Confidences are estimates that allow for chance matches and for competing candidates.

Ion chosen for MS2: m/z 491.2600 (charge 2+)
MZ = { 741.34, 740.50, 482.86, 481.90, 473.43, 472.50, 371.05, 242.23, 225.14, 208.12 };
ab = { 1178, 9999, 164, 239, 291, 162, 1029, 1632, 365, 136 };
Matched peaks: 740.50 -> y6, 371.05 -> y6^2+, 242.23 -> b2 +IQ, 225.14 -> b2-17, 741.34 -> y6 isotope
Suggested sequence: IQPEQNPR
How sure: tentative, 60%
Observed mass: 980.505 Da

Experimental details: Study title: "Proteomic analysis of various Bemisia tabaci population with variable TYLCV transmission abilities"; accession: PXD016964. Organism(s): Bemisia tabaci. The digest was prepared with trypsin. MS instrument: LTQ Orbitrap Velos. Fragment m/z values are accurate only to about 0.5.